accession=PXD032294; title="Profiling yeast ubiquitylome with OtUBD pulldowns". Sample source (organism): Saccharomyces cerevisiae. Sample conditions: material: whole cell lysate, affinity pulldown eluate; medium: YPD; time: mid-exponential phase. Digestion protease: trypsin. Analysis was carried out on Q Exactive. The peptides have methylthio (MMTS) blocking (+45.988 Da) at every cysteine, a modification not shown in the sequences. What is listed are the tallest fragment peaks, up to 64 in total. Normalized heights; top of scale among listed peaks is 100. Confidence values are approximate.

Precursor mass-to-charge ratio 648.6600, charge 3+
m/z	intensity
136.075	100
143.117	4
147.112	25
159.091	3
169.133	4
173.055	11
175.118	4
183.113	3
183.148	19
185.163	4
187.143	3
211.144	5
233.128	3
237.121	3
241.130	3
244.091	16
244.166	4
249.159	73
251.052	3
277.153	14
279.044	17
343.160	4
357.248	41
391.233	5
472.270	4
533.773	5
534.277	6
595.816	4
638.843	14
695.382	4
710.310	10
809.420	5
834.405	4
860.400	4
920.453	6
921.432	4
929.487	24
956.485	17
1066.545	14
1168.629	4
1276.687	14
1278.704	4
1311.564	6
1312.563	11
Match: YLCELPIHGAITDDPIK, 99%
Molecular formula: C87H138N20O26S2; Calculated mass: 1942.9533 Da; Backbone bonds with an ion: 8 of 16; Protein: Phosphatidylglycerol phospholipase C (PGC1, Q08959); Protein's organism: Saccharomyces cerevisiae; Neutral mass: 1942.958 Da; Residues whose order the peaks leave open: Y1-L2, C3-E4, P6-I7, G9-D13, P15-I16
Fragment annotation:
  136.08 immonium Y
  249.16 a(2)
  357.25 y(3)
  147.11 y(1)
  929.49 y(9)
  183.15 internal-LP-28
  279.04 internal-CE
  638.84 y(12)^2
  1066.55 y(10)
  277.15 b(2)
  1276.69 y(12)
  534.28 y(10)^2 M+1
  533.77 y(10)^2
  211.14 internal-LP
  834.41 y(15)^2
  695.38 y(13)^2
  860.40 b(7)-18
  472.27 y(4)
  251.05 internal-CE-28